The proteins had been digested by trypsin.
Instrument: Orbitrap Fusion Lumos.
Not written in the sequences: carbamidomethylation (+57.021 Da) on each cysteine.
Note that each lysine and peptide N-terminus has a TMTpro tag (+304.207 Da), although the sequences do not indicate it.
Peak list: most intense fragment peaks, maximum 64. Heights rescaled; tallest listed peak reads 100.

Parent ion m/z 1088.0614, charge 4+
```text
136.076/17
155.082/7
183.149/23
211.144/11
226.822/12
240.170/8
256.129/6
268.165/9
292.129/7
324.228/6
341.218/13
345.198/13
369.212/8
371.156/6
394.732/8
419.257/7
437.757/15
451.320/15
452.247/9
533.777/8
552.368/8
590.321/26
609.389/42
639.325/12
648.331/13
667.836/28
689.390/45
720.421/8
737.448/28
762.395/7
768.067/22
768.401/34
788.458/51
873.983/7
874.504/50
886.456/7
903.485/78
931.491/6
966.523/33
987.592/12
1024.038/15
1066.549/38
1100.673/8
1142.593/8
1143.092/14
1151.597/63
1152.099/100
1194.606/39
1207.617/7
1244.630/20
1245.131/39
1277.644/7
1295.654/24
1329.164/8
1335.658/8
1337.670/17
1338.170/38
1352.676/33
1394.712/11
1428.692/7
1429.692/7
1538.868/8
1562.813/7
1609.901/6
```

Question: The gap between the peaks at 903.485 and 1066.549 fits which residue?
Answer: A residue mass of 163.063, that of tyrosine (Y), matches the observed gap of 163.064.

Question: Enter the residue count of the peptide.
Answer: The peptide is 34 residues long.

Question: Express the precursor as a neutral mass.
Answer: Evaluating 4 × (m/z − 1.00728) gives 4348.216 Da.

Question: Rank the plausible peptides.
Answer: NGNVVDYQTGPIIWGEPGTN[Deamidated]GQHAFYQLIHQGTK
Assignment confidence: near certain

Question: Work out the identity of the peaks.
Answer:
  136.08 imm Y
  155.08 internal GP
  183.15 internal PI-CO
  211.14 internal PI
  256.13 internal TGP
  268.17 internal GPI
  292.13 internal YQ
  324.23 internal PII
  369.21 internal TGPI
  371.16 internal PGTN[Deamidated]
  419.26 b_1
  437.76 y_5++
  451.32 y_1
  552.37 y_2
  590.32 b_3
  609.39 y_3
  689.39 b_4
  720.42 y_4-NH3
  737.45 y_4
  768.07 y_18+++
  768.40 y_18+++ M+1
  788.46 b_5
  873.98 y_12++
  874.50 y_5
  886.46 b_6-NH3
  903.49 b_6
  966.52 y_14++
  987.59 y_6
  1024.04 y_15++
  1066.55 b_7
  1100.67 y_7
  1142.59 y_18-H2O++
  1143.09 y_18-NH3++
  1151.60 y_18++
  1152.10 y_18++ M+1
  1194.61 b_8
  1207.62 y_19-NH3++
  1244.63 y_20++
  1245.13 y_20++ M+1
  1277.64 b_9-H2O
  1295.65 b_9
  1329.16 y_21-NH3++
  1335.66 b_10-NH3
  1337.67 y_21++
  1338.17 y_21++ M+1
  1352.68 b_10
  1538.87 y_10
  1562.81 b_12
  1609.90 y_11